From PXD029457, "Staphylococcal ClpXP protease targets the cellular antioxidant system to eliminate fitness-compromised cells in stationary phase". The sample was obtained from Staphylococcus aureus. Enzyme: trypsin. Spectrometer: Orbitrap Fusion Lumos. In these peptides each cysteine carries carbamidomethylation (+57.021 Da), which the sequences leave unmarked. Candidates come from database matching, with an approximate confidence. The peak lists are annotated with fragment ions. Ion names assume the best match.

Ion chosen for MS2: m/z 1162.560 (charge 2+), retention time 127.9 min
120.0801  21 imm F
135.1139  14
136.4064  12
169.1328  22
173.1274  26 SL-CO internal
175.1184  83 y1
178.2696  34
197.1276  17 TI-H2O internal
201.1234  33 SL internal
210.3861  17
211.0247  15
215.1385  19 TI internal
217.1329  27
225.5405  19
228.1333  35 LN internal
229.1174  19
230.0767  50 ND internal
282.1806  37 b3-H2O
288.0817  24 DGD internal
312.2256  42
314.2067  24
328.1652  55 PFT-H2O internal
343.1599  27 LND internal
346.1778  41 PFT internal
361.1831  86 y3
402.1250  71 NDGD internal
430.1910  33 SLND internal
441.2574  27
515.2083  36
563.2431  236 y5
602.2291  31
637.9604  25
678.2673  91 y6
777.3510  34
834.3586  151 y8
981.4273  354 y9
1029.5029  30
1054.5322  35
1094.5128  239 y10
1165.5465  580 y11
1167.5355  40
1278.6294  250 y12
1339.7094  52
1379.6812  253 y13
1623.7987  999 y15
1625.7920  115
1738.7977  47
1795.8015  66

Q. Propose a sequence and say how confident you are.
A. VSLNDGDPFTIALFGVDSDADR (99%)

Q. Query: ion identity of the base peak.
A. mz=1623.7987; ion=y15; description=the last 15 residues (PFTIALFGVDSDADR), charge 1+

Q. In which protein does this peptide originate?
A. Transcriptional regulator LytR (lytR_2, A0A6K1I1E2), residues 61 to 82 (not unique: other genes encoding it, 5).

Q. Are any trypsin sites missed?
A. None.

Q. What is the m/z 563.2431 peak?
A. The peak at m/z 563.2431 is assigned to y5, which represents the last 5 residues (SDADR), charge 1+.